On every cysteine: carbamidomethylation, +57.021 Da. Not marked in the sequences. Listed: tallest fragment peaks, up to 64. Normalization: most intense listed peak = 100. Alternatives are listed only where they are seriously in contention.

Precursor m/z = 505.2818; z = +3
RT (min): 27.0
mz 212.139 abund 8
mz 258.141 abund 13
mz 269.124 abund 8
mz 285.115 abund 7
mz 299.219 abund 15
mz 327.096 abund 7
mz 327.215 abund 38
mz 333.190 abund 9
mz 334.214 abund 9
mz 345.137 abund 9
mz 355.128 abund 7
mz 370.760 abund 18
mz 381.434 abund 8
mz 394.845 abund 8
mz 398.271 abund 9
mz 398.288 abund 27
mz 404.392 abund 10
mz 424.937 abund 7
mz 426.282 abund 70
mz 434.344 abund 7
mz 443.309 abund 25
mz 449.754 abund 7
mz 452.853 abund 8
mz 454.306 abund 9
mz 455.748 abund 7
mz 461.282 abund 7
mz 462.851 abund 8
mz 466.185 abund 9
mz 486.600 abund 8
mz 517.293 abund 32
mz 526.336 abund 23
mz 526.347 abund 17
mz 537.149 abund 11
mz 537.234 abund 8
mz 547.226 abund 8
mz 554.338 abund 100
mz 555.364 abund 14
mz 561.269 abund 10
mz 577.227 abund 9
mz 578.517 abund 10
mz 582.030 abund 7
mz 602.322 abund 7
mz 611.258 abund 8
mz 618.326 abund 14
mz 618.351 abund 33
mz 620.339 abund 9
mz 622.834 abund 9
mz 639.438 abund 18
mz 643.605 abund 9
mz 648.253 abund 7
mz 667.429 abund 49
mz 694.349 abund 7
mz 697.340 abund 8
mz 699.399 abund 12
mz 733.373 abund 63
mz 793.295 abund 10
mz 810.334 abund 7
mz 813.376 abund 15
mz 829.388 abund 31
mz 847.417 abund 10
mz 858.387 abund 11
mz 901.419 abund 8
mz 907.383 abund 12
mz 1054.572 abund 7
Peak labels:
258.141 y2-18
299.219 a3
327.215 b3
334.214 b6^2+
398.288 a4
426.282 b4
454.306 internal LVQI
517.293 y5
526.347 a5
554.338 b5
618.351 y6
667.429 b6
733.373 y7
847.417 y8
1054.572 b10
Match: RGLVQINDTGAIEK - 0.99
Precursor error: -1.6 ppm; Explained intensity: 49%; Bond coverage: 8 of 13; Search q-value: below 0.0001; Protein match: Aspartyl/glutamyl-tRNA(Asn/Gln) amidotransferase subunit B (gatB, Q9A5L1); Protein positions: 431-444

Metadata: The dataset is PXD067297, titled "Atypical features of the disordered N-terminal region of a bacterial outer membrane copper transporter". Sample from Caulobacter vibrioides NA1000. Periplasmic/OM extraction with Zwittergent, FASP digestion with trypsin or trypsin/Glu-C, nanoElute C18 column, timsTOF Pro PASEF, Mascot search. Peptides were generated by digestion with trypsin. Data acquired on timsTOF Pro.